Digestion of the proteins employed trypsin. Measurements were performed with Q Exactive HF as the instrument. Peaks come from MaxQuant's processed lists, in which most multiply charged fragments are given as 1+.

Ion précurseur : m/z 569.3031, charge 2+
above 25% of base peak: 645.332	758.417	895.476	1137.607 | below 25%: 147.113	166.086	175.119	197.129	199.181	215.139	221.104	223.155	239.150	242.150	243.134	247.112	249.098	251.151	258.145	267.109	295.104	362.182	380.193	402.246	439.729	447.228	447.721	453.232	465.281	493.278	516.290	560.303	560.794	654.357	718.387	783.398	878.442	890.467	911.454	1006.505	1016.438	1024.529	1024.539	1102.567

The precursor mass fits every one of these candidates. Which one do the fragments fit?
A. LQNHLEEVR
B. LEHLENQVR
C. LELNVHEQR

Option B, LEHLENQVR. Matched fragment ions of the b and y series: 3 for A, 9 for B and 4 for C.

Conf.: firm
Ion assignments: y1 = 175.119 | a2 = 215.139 | int HL-CO = 223.155 | b2 = 243.134 | int EH-H2O = 249.098 | int HL = 251.151 | int EH = 267.109 | b3-H2O = 362.182 | b3 = 380.193 | y3 = 402.246 | y7-NH3(2+) = 439.729 | a4 = 465.281 | b4 = 493.278 | y4 = 516.290 | parent-H2O(2+) = 560.303 | parent-NH3(2+) = 560.794 | y5 = 645.332 | y6 = 758.417 | y7-NH3 = 878.442 | y7 = 895.476 | y8-H2O = 1006.505 | parent = 1137.607